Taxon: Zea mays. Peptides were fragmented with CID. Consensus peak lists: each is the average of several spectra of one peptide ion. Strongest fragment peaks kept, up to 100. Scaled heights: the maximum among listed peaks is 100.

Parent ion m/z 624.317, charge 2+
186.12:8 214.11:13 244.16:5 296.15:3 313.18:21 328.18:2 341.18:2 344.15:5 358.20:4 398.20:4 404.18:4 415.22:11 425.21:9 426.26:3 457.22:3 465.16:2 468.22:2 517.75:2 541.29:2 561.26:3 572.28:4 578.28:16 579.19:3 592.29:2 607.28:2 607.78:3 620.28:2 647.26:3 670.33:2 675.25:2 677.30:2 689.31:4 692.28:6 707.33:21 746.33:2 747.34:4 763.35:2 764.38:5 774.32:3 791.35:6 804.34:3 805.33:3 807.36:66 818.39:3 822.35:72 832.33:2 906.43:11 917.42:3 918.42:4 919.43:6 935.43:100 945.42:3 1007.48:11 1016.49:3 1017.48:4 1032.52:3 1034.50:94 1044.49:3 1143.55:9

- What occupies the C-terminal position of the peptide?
  K = lysine.

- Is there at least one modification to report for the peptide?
  No.

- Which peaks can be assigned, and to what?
  - 244.16: y2
- 358.20: y3
- 415.22: y4
- 578.28: y5
- 707.33: y6
- 822.35: y7
- 935.43: y8
- 468.22: y8²⁺
- 1034.50: y9
- 517.75: y9²⁺
- 214.11: b2
- 313.18: b3
- 426.26: b4
- 541.29: b5
- 670.33: b6
- 341.18: y3-NH3
- 398.20: y4-NH3
- 561.26: y5-NH3
- 689.31: y6-H2O
- 804.34: y7-H2O
- 805.33: y7-NH3
- 917.42: y8-H2O
- 918.42: y8-NH3
- 1016.49: y9-H2O
- 1017.48: y9-NH3
- 296.15: b3-NH3
- 186.12: a2
- 328.18: int VLD
- 457.22: int VLDE
- 465.16: int DEYG

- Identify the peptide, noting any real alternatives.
  NVVLDEYGNPK
Certainty: 99%

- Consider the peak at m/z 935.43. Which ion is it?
  You are looking at y8 at m/z 935.43, which corresponds to the last 8 residues (LDEYGNPK), charge 1+.

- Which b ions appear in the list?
  b2, b3, b4, b5 and b6.

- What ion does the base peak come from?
  The peak at m/z 935.43 is the ion y8, which here means the last 8 residues (LDEYGNPK), charge 1+.

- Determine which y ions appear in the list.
  y2, y3, y4, y5, y6, y7, y8 and y9.